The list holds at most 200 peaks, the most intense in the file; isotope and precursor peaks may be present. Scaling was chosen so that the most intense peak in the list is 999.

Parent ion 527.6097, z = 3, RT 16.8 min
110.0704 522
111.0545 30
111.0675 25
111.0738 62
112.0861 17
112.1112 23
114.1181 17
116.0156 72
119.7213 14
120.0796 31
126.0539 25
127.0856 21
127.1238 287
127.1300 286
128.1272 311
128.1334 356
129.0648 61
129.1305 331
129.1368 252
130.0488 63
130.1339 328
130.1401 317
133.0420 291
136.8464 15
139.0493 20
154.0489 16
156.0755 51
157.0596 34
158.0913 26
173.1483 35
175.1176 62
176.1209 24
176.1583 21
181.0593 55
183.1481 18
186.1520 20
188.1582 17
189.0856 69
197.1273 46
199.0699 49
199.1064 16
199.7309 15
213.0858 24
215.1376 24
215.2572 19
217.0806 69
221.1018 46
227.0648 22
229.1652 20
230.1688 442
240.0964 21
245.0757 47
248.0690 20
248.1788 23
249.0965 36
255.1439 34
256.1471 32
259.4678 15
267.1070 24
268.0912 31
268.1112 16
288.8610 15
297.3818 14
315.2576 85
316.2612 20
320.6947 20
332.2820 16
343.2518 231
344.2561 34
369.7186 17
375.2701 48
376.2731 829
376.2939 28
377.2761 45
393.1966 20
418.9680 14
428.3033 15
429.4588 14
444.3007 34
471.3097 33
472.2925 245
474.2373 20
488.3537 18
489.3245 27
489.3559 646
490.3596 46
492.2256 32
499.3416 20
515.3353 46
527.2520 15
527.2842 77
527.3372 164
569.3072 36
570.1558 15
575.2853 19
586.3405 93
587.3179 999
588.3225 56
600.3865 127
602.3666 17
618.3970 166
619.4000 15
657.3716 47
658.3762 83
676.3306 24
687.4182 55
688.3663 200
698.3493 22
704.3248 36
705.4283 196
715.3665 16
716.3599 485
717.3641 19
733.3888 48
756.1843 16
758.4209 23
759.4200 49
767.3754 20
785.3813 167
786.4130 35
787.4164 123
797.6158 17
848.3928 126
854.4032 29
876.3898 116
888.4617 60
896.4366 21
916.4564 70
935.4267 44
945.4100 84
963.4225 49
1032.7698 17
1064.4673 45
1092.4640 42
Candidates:
1) [TMT6plex]-LEDEC[Carbamidomethyl]SELK[TMT6plex], high, 99%
Molecular formula: C61[13C]8H115N13[15N]2O24S; Theoretical neutral mass: 1579.8169 Da; Cleavages seen: 8 of 8; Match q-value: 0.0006
What each peak is: 587.3179 b(3); 376.2731 y(1); 489.3559 y(2); 716.3599 b(4); 230.1688 cleaved tag; 128.1334 reporter ion; 129.1305 reporter ion; 130.1339 reporter ion; 130.1401 reporter ion; 128.1272 reporter ion; 133.0420 immonium C(cam); 127.1238 reporter ion; 127.1300 reporter ion; 129.1368 reporter ion; 472.2925 b(2); 343.2518 b(1); 688.3663 a(4); 705.4283 y(4); 618.3970 y(3); 600.3865 y(3)-H2O; 848.3928 a(5); 876.3898 b(5); 315.2576 a(1); 945.4100 b(6)-H2O; 217.0806 int(SE); 189.0856 int(SE-CO); 588.3225 b(3) iso1; 687.4182 y(4)-H2O; 963.4225 b(6); 199.0699 int(SE-H2O); 245.0757 int(ED); 490.3596 y(2) iso1; 1064.4673 a(7); 377.2761 y(1) iso1; 935.4267 a(6); 1092.4640 b(7); 569.3072 b(3)-H2O; 344.2561 b(1) iso1; 444.3007 a(2); 698.3493 b(4)-H2O; 227.0648 int(ED-H2O); 248.0690 int(C[Carbamidomethyl]S); 316.2612 a(1) iso1; 717.3641 b(4) iso1; 619.4000 y(3) iso1

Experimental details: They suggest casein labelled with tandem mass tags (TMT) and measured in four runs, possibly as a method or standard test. The digestion used trypsin. Ion dissociation was performed by HCD.